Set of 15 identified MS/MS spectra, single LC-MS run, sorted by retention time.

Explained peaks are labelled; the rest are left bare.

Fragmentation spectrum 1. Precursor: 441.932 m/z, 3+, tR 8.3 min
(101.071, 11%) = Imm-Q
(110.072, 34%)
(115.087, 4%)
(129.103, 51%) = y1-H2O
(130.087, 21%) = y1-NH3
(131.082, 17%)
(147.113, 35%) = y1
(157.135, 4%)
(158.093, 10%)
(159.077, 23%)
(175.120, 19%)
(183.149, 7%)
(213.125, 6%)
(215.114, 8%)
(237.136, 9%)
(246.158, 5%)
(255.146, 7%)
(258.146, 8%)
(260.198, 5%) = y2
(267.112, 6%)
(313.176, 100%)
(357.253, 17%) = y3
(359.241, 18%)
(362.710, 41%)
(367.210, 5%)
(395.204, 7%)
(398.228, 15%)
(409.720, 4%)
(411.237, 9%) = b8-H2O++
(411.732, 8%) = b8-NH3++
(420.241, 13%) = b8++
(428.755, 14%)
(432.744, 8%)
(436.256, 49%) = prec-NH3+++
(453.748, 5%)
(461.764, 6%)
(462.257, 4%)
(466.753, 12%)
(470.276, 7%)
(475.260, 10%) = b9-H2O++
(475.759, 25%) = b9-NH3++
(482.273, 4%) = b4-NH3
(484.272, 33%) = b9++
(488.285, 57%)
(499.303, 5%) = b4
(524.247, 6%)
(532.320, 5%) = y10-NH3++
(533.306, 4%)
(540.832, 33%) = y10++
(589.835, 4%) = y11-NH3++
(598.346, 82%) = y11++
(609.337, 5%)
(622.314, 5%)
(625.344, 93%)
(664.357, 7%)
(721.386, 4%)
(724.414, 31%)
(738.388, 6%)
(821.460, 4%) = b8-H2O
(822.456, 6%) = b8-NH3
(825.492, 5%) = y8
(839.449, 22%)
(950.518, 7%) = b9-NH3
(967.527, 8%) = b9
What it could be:
#1 KDVRPAATQPLK 99%

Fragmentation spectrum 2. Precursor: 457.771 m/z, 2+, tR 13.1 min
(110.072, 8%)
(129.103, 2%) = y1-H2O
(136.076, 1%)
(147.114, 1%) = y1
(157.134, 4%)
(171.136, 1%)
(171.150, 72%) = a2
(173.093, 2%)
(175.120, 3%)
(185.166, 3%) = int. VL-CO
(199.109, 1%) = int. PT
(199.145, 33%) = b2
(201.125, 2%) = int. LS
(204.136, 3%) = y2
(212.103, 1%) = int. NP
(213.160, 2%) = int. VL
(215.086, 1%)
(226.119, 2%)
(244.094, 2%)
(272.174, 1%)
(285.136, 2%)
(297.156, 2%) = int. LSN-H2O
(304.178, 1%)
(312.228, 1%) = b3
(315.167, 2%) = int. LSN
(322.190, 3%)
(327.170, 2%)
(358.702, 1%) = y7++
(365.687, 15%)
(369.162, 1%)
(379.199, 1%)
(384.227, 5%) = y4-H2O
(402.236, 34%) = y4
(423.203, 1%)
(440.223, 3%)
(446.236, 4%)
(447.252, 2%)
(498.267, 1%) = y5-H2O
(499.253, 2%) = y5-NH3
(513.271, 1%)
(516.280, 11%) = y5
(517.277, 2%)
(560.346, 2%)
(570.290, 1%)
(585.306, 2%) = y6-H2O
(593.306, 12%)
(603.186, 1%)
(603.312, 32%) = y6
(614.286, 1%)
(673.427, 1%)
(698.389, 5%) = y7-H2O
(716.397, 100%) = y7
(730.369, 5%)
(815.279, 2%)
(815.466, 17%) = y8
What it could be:
#1 VVLSNPTGK 99%

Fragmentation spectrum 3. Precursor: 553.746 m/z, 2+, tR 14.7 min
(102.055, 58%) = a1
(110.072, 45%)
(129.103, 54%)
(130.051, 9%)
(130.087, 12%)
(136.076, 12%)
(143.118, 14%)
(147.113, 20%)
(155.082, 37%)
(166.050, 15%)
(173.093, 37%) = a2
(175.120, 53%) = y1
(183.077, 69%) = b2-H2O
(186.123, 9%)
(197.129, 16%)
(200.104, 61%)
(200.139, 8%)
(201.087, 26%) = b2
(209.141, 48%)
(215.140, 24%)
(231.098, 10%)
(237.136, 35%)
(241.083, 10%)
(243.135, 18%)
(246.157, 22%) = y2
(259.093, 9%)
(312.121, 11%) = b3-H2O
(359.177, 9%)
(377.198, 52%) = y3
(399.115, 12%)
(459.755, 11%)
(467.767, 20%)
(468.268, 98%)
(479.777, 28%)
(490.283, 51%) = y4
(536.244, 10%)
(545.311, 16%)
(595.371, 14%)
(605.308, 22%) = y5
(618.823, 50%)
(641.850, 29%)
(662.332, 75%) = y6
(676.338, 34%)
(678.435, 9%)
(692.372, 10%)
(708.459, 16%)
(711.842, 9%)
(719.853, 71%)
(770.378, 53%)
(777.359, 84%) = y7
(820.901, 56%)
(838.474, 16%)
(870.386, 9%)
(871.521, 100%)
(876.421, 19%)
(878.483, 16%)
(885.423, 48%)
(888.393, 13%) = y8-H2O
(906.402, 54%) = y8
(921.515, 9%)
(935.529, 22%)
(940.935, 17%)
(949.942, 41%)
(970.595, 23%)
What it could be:
#1 EAEDGDIMAR 99%

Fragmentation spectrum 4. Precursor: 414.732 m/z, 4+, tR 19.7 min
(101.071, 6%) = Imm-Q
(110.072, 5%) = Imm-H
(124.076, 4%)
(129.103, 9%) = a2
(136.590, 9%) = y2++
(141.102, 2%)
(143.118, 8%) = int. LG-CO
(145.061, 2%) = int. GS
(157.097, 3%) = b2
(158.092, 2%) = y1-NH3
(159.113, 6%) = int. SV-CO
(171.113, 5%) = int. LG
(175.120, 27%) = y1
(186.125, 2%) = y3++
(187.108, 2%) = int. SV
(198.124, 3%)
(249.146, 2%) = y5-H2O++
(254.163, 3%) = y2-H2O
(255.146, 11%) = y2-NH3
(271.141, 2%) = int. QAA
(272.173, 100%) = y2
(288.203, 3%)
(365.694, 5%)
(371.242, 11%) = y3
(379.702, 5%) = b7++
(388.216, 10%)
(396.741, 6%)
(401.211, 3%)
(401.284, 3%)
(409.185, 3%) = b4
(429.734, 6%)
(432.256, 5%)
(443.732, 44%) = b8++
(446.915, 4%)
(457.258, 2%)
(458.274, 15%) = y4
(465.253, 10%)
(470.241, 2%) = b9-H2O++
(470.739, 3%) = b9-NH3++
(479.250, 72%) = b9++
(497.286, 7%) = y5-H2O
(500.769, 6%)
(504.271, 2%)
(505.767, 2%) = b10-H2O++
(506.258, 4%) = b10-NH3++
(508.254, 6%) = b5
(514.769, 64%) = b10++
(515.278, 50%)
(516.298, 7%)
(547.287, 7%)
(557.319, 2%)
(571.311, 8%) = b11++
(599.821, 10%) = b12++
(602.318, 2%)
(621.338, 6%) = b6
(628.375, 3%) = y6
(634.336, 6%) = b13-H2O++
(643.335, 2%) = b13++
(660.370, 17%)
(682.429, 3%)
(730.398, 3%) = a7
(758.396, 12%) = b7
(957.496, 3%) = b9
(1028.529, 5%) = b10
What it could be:
#1 GVDHVLHQAALGSVPR 99%

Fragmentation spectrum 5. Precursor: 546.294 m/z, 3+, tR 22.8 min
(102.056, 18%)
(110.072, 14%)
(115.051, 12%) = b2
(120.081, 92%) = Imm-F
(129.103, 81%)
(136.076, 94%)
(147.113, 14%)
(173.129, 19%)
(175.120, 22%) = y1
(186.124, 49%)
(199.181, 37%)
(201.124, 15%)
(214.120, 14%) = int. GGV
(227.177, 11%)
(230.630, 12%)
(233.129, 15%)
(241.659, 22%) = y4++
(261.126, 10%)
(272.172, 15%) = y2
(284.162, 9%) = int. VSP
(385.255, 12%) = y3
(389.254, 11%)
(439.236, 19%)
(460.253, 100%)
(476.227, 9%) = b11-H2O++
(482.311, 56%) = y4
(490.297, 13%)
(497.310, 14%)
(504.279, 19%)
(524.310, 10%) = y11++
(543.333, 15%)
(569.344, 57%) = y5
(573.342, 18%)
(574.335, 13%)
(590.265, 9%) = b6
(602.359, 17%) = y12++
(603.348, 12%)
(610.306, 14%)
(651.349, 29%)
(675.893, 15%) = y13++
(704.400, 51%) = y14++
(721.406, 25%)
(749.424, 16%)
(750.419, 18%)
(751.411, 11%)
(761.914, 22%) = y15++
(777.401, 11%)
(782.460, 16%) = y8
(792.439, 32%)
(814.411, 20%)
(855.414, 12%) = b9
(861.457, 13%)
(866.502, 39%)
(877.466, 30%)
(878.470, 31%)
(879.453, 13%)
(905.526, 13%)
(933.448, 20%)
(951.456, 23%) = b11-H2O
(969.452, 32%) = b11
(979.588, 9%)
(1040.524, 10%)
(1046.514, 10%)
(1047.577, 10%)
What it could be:
#1 GGDGFRPPAGGVSPLPR 99%

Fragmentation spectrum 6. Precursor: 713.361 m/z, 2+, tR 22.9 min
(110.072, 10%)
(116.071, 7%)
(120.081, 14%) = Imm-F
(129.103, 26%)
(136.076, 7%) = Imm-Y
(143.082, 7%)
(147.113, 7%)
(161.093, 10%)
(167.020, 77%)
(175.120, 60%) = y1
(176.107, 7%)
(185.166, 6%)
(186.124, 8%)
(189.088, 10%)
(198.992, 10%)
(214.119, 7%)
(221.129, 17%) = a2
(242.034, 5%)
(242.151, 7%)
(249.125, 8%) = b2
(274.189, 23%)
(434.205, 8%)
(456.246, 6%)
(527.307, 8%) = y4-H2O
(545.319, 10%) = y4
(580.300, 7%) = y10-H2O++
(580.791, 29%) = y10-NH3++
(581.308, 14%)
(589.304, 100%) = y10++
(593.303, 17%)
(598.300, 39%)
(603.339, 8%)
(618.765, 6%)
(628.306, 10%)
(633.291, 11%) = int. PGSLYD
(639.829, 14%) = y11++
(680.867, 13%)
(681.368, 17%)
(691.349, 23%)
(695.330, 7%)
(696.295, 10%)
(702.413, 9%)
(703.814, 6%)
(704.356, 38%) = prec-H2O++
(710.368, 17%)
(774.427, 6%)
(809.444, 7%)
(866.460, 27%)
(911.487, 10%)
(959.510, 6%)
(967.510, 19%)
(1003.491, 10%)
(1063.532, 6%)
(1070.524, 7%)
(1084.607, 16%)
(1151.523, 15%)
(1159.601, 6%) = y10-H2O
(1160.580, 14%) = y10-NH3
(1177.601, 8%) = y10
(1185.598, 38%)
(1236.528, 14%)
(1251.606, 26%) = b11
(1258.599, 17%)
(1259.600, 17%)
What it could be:
#1 FTPGSLYDRVDR 90%

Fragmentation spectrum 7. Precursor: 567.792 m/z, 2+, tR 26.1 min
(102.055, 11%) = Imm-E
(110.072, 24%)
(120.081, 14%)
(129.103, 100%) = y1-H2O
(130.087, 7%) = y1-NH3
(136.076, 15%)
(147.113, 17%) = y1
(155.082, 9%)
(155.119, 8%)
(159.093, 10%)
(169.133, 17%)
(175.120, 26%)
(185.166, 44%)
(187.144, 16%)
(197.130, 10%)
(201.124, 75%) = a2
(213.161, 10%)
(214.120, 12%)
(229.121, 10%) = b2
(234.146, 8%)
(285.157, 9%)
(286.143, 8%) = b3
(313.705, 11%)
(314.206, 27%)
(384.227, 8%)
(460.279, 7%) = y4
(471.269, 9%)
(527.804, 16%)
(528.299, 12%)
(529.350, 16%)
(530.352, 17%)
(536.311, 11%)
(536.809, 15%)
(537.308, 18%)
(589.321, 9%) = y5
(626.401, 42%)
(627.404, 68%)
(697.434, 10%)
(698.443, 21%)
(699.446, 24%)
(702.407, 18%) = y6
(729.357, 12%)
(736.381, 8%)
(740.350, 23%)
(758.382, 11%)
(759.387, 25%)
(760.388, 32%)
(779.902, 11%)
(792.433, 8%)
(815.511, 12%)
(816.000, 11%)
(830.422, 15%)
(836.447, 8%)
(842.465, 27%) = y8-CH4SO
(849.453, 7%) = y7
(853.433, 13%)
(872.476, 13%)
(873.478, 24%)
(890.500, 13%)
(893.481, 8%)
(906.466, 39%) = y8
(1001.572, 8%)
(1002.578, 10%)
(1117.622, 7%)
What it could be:
#1 DIGM[Oxidation]LELAEK 99%

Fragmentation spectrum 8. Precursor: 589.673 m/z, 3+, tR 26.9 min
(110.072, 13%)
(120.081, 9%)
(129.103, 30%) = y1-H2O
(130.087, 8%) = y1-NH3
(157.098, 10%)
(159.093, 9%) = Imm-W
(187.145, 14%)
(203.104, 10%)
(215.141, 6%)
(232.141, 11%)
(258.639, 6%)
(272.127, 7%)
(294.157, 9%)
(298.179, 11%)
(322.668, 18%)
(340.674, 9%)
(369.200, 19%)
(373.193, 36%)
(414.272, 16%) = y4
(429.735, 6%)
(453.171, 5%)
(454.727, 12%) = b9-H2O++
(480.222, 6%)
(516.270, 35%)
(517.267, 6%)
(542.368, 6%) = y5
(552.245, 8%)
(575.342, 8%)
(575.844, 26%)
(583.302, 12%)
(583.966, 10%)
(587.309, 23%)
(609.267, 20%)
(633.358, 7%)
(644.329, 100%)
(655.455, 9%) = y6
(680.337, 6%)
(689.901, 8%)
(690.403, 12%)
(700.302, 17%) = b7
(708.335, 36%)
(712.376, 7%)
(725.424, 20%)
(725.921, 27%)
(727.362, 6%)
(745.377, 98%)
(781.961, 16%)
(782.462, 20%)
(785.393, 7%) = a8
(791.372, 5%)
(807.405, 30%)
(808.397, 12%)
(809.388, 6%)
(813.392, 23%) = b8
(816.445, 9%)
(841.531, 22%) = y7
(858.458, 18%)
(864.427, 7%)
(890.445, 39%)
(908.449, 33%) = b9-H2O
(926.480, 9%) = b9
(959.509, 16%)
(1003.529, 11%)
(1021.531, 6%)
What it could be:
#1 GRDDQAGLIWIKPGIK 90%
Probably mixed in: GVDAHEVVTLTGAFHGR/3 at m/z 589.31, with 157.098 -> b2, 232.141 -> y2, 272.127 -> b3, 369.200 -> y3, 480.222 -> b5, 516.270 -> y4, 587.309 -> y5, 609.267 -> b6, 644.329 -> y6, 708.335 -> b7, 745.377 -> y7, 807.405 -> b8, 858.458 -> y8, 959.509 -> y9, 1021.531 -> b10

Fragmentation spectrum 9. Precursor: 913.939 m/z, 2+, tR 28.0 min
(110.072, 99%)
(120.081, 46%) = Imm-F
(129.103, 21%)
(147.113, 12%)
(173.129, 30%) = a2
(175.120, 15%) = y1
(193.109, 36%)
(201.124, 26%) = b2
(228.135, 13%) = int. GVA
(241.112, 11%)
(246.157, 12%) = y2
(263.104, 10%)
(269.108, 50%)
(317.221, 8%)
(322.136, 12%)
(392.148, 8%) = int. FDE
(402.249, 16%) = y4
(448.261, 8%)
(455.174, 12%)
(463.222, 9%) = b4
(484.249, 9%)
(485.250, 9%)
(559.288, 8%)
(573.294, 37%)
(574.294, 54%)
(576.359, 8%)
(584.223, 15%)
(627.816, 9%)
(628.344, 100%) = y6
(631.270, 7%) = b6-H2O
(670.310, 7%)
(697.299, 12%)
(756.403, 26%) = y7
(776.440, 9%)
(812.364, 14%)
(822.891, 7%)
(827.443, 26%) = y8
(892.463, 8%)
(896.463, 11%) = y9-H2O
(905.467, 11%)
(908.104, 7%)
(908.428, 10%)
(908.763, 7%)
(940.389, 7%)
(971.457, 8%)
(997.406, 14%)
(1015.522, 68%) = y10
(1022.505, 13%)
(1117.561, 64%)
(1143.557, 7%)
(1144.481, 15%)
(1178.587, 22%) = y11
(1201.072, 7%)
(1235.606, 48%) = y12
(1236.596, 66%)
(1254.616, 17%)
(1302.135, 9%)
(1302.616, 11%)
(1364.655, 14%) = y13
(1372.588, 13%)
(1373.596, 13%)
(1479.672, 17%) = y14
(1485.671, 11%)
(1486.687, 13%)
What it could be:
#1 SLFDEGYTSAQPEGVAR 99%
Probably mixed in: HMADEINEGFVEIHPEDAEKMGIK/3 at m/z 913.77, with 147.113 -> y1, 269.108 -> b2, 317.221 -> y3, 448.261 -> y4, 455.174 -> b4, 576.359 -> y5, 697.299 -> b6, 776.440 -> y7, 940.389 -> b8, 997.406 -> b9, 1117.561 -> y10, 1144.481 -> b10, 1254.616 -> y11, 1372.588 -> b12, 1485.671 -> b13

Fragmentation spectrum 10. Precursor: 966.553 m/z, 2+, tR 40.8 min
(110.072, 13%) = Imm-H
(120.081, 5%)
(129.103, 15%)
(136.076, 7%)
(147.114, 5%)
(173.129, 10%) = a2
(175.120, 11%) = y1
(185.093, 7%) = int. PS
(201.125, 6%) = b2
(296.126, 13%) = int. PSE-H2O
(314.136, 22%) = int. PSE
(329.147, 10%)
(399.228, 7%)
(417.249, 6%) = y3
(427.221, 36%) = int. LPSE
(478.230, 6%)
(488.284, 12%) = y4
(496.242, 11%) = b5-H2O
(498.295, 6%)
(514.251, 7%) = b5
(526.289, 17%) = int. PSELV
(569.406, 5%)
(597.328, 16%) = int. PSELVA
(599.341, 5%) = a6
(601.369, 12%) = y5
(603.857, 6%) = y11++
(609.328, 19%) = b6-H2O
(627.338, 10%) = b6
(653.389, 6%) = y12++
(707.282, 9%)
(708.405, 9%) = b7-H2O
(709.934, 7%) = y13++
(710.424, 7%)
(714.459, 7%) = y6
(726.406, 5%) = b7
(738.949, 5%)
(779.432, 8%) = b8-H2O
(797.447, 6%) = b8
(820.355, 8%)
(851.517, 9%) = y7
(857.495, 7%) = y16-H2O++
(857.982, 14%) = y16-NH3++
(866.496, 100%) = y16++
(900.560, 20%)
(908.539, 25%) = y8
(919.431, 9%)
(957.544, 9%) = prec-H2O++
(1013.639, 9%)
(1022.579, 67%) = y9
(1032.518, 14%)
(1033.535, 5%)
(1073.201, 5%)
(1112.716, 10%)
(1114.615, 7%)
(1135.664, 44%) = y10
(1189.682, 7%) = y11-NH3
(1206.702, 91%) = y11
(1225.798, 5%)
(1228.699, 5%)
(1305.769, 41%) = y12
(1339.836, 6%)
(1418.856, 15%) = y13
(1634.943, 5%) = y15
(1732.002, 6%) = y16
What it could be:
#1 SLPSELVAINGHLLALER 99%

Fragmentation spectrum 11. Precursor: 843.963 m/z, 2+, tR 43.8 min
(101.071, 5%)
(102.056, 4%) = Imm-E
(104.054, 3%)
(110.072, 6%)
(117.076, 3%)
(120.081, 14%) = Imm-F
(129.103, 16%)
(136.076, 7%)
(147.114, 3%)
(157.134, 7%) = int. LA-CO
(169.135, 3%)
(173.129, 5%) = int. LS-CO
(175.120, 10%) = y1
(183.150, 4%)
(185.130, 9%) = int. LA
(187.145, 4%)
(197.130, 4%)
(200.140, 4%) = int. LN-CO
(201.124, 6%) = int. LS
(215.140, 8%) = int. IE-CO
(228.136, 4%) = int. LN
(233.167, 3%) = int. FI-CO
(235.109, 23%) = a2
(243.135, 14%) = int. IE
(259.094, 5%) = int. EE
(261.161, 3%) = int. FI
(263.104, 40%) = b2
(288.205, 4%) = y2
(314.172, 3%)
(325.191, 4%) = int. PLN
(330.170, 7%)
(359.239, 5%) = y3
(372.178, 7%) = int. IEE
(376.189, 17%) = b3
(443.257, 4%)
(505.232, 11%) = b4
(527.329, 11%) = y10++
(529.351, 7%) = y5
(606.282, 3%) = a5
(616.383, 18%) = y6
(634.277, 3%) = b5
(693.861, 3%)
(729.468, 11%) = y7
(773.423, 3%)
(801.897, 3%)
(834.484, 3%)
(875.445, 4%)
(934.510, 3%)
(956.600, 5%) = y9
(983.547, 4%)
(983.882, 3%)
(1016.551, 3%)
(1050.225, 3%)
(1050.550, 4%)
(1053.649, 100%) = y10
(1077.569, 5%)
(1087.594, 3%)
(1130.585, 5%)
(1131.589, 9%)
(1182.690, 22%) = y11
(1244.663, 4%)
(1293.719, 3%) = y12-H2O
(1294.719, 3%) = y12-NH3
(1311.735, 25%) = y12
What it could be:
#1 DFIEEPLNLSGLAIR 99%

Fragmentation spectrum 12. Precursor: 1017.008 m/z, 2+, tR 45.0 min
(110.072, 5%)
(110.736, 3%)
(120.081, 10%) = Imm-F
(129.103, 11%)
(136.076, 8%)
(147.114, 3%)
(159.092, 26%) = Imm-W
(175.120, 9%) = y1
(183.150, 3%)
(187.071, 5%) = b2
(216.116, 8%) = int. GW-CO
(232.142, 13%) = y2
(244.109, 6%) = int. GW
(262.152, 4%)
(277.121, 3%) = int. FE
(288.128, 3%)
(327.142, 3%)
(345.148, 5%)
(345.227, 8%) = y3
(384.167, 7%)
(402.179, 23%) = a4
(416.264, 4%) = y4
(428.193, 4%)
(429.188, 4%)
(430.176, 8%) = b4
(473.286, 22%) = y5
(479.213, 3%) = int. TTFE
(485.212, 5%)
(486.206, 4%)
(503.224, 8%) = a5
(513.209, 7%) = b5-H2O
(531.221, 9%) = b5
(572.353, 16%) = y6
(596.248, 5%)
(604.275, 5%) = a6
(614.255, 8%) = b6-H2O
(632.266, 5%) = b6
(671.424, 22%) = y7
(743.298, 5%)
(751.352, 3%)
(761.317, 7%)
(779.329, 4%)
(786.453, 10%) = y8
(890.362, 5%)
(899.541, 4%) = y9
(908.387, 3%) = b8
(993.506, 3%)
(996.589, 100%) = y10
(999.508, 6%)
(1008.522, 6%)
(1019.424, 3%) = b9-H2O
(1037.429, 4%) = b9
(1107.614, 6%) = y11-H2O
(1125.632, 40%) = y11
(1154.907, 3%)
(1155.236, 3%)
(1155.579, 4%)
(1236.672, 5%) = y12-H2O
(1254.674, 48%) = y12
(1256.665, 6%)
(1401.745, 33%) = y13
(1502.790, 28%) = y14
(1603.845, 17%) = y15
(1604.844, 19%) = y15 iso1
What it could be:
#1 GEGWTTFEEPLDVVGAIGR 99%

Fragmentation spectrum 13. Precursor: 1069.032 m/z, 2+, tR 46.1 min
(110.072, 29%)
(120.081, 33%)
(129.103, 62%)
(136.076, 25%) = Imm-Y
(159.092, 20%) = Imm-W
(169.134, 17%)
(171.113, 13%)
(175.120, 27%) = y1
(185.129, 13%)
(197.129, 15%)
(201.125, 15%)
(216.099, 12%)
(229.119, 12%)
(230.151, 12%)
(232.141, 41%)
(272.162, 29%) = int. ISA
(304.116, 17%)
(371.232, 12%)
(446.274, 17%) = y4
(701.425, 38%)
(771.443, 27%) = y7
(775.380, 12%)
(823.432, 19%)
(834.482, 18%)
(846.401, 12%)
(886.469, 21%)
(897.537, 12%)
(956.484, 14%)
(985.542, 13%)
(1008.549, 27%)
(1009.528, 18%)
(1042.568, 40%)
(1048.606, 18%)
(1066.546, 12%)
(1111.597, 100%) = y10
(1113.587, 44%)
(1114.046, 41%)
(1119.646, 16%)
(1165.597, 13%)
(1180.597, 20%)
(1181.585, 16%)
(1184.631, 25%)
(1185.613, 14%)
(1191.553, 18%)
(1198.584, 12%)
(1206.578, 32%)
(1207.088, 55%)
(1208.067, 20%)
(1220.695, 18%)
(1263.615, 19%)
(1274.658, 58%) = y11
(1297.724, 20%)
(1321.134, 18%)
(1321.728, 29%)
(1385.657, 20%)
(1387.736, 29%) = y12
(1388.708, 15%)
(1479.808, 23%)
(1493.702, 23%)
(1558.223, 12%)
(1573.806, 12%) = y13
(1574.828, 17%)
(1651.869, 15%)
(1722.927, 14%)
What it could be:
#1 YGQNTWIYPGWPLDISAR 90%

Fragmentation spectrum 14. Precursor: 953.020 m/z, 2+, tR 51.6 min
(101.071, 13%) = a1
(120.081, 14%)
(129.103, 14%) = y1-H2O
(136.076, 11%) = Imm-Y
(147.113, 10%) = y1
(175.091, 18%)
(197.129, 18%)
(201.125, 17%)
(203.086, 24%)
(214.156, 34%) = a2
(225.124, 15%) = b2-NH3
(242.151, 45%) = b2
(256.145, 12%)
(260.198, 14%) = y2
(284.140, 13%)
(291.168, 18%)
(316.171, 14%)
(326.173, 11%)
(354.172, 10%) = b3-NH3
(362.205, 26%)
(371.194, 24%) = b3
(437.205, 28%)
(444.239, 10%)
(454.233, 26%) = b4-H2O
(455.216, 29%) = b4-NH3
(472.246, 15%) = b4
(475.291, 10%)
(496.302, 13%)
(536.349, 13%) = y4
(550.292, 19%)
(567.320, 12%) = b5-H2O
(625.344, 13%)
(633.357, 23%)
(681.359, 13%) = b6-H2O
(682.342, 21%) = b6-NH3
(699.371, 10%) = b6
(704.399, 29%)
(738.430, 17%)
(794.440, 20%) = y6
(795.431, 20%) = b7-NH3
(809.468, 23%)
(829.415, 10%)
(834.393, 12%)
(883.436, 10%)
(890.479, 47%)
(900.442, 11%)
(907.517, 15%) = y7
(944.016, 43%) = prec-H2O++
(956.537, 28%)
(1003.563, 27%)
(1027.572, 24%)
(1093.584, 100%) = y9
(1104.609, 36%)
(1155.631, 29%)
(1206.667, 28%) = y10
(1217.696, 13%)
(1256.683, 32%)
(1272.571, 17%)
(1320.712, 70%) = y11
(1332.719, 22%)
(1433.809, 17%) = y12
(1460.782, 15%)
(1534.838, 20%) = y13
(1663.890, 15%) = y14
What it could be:
#1 QLETINIGELEEYILK 99%
Probably mixed in: AMLQQDLTLWASAIASGK/2 at m/z 952.51, with 203.086 -> b2, 291.168 -> y3, 316.171 -> b3, 362.205 -> y4, 475.291 -> y5, 633.357 -> y7, 704.399 -> y8, 890.479 -> y9, 1003.563 -> y10, 1104.609 -> y11, 1217.696 -> y12, 1332.719 -> y13, 1460.782 -> y14

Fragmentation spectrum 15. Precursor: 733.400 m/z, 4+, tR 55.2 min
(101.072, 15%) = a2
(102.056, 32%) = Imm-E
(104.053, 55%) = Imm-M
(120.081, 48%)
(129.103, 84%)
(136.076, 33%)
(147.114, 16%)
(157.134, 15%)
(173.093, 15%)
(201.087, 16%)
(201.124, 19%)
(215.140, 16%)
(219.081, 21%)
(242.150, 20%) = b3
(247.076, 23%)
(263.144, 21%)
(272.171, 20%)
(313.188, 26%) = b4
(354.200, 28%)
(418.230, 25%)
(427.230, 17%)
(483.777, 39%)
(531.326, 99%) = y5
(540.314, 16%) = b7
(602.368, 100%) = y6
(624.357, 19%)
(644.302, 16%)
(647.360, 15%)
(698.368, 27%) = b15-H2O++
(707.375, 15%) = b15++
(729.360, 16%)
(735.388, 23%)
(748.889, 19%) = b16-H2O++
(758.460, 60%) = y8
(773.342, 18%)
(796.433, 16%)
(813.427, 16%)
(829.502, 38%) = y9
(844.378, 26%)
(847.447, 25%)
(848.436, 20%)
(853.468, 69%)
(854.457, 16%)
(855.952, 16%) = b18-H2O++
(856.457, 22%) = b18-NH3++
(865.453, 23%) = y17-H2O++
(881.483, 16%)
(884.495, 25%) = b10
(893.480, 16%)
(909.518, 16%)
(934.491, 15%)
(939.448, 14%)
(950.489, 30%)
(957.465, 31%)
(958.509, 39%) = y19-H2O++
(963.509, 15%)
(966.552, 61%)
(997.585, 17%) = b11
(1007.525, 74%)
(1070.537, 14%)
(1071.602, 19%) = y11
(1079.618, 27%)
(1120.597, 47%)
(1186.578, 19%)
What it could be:
#1 AGLAVAGKDTLDATETLTMLEAGVAGLVSR 90%
Probably mixed in: HYPLLTQLILGGYDLINGAK/3 at m/z 733.75, with 147.114 -> y1, 624.357 -> b5, 853.468 -> b7, 893.480 -> y8, 966.552 -> b8, 1007.525 -> y10

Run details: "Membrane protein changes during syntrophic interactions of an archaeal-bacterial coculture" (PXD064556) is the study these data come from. The study's record names Nitratidesulfovibrio vulgaris str. Hildenborough and Methanococcus maripaludis S2. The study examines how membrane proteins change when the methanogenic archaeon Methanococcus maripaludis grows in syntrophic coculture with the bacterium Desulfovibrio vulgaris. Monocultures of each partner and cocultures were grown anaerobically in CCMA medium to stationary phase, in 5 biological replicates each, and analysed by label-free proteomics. The sample: material: whole cells; medium: CCMA medium, anaerobic, 37 °C; time: stationary phase. Digestion protease: trypsin. Instrument and fragmentation method: Orbitrap Exploris 480, HCD.